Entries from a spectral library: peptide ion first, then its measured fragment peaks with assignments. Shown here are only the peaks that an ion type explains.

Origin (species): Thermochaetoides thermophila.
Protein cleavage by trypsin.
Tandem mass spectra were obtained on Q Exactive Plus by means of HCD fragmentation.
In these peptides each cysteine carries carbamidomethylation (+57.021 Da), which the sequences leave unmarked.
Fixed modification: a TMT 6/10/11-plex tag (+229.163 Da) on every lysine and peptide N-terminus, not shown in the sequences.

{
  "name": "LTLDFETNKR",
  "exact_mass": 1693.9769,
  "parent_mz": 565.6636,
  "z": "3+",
  "masses": [102.055, 120.081, 175.119, 230.170, 266.692, 315.199, 315.258, 343.253, 374.236, 444.302, 503.780, 512.292, 515.350, 557.386, 559.662, 569.805, 626.350, 629.393, 672.412, 676.871, 730.441, 819.480, 859.483, 948.523, 1138.605],
  "heights": [3, 15, 16, 31, 2, 3, 6, 12, 30, 9, 3, 100, 5, 7, 11, 4, 4, 7, 79, 22, 10, 11, 3, 11, 3],
  "ann": ["immonium E", "immonium F", "y1", "cleaved tag", "y2²⁺", "y3-NH3²⁺", "a1", "b1", "y4²⁺", "b2", "y6-NH3²⁺", "y6²⁺", "y2-NH3", "b3", "p-H2O³⁺", "y7²⁺", "y8²⁺", "y3-NH3", "b4", "y9²⁺", "y4-NH3", "b5", "y5-NH3", "b6", "y7"]
}
Reliability: almost certain

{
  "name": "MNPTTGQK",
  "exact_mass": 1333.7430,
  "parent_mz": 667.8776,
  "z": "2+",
  "masses": [230.169, 333.214, 361.209, 376.274, 447.258, 475.252, 504.333, 561.355, 658.871, 659.366, 662.402, 673.353, 763.448, 774.397, 831.426, 842.490, 860.502, 957.518, 959.477, 974.544],
  "heights": [87, 23, 49, 26, 16, 81, 9, 30, 18, 50, 29, 13, 15, 12, 6, 5, 100, 7, 16, 60],
  "ann": ["cleaved tag", "a1", "b1", "y1", "a2", "b2", "y2", "y3", "p-H2O²⁺", "p-NH3²⁺", "y4", "b4", "y5", "b5", "b6", "y6-H2O", "y6", "y7-NH3", "b7", "y7"]
}
Reliability: almost certain

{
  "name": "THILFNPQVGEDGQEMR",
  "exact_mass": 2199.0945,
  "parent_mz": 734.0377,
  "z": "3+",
  "masses": [110.071, 120.081, 230.170, 291.184, 331.217, 347.725, 421.260, 468.276, 478.281, 526.807, 581.360, 620.281, 623.279, 694.445, 841.513, 921.373, 955.557, 1020.440, 1131.473, 1148.501, 1245.551],
  "heights": [18, 59, 40, 27, 15, 28, 12, 73, 34, 15, 56, 39, 13, 44, 25, 100, 56, 68, 13, 12, 39],
  "ann": ["immonium H", "immonium F", "cleaved tag", "b3²⁺", "b1", "b4²⁺", "b5²⁺", "b2", "b6²⁺", "b7²⁺", "b3", "y5", "y11²⁺", "b4", "b5", "y8", "b6", "y9", "y10-NH3", "y10", "y11"]
}
Reliability: almost certain

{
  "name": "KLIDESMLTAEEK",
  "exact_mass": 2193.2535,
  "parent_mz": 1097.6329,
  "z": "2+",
  "masses": [230.170, 376.274, 505.318, 559.433, 587.427, 634.361, 672.517, 700.511, 705.398, 785.602, 806.443, 813.593, 909.999, 919.532, 928.622, 1050.570, 1057.662, 1088.624, 1137.605, 1144.697, 1266.644, 1275.741, 1381.670, 1388.815, 1489.871, 1494.751, 1607.832, 1689.938, 1818.979],
  "heights": [100, 78, 35, 11, 60, 23, 14, 33, 18, 8, 32, 22, 12, 17, 97, 12, 17, 49, 22, 13, 54, 26, 22, 15, 8, 17, 19, 13, 9],
  "ann": ["cleaved tag", "y1", "y2", "a1", "b1", "y3", "a2", "b2", "y4", "a3", "y5", "b3", "b12²⁺", "y6", "b4", "y7", "b5", "p-H2O²⁺", "y8", "b6", "y9", "b7", "y10", "b8", "b9", "y11", "y12", "b11", "b12"]
}
Reliability: almost certain

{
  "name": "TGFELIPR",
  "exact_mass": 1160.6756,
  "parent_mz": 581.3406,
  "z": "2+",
  "masses": [112.087, 158.092, 175.119, 230.170, 255.145, 272.170, 331.217, 498.339, 535.307, 572.343, 636.356, 664.350, 749.440, 774.446, 777.434, 831.472, 862.522, 872.511, 890.518],
  "heights": [10, 15, 100, 69, 49, 32, 33, 32, 11, 14, 10, 76, 13, 86, 91, 26, 8, 27, 48],
  "ann": ["immonium R-NH3", "y1-NH3", "y1", "cleaved tag", "y2-NH3", "y2", "b1", "y4", "b3", "p-H2O²⁺", "a4", "b4", "a5", "y6", "b5", "y7", "a6", "b6-H2O", "b6"]
}
Reliability: highly likely

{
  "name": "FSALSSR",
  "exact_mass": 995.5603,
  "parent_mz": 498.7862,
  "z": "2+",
  "masses": [112.087, 120.081, 158.092, 175.071, 175.119, 230.170, 245.124, 262.151, 332.156, 349.182, 349.243, 377.238, 436.277, 445.238, 462.267, 464.270, 489.782, 507.312, 533.303, 535.307, 602.325, 620.335, 620.396, 648.391, 707.428, 717.412, 735.423, 794.460, 804.449, 822.456],
  "heights": [15, 8, 38, 6, 83, 76, 34, 10, 26, 9, 19, 26, 4, 5, 9, 27, 77, 14, 15, 100, 5, 61, 13, 93, 8, 20, 61, 10, 14, 22],
  "ann": ["immonium R-NH3", "immonium F", "y1-NH3", "int(SS)", "y1", "cleaved tag", "y2-NH3", "y2", "y3-NH3", "y3", "a1", "b1", "a2", "y4-NH3", "y4", "b2", "p-H2O²⁺", "a3", "y5", "b3", "y6-H2O", "y6", "a4", "b4", "a5", "b5-H2O", "b5", "a6", "b6-H2O", "b6"]
}
Reliability: almost certain